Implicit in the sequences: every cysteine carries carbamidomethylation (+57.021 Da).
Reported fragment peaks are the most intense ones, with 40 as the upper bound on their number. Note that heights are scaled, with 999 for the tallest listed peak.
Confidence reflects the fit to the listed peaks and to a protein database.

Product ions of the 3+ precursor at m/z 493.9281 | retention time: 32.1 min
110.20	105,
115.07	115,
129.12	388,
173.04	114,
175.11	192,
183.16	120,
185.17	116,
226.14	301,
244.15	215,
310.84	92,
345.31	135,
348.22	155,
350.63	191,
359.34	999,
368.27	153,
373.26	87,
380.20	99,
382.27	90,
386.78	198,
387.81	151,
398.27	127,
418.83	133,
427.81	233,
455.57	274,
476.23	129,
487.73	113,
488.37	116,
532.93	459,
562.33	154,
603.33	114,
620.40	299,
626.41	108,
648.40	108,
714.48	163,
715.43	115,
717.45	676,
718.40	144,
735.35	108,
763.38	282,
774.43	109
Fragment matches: 175.11 is y1+; 345.31 is y3+; 620.40 is y5+; 310.84 is y5++; 717.45 is y6+; 359.34 is y6++; 427.81 is y7++; 532.93 is y9++; 173.04 is b2+; 626.41 is b6+; 763.38 is b7+; 382.27 is b7++; 603.33 is y5-NH3+; 398.27 is b4-H2O+ or y10+++; 110.20 is imm H; 718.40 is y6+ isotope
Top hit: DGDKPLHPQFVAR (prob. 99%)
Modified residues: none | Formula: C66H102N20O19 | Calculated monoisotopic mass: 1478.7630 Da | Matched intensity: 52% | Bonds covered: 7 of 12 | Protein: Pyruvate dehydrogenase [ubiquinone] (poxB, A0ABU5LSY9) | Observed mass: 1478.762 Da | Stretches of unproven order: D1-G2, D3-K4, P5-L6, Q9-F10, V11-A12

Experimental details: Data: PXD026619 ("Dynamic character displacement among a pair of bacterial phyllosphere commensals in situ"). The study covers Rhizobium sp. Leaf68 and Sphingomonas sp. Leaf257. Protease for the digest: trypsin. Instrument used: Orbitrap Fusion. Fragmentation used: HCD. Fragments were measured at unit resolution, so match them within 0.5 m/z.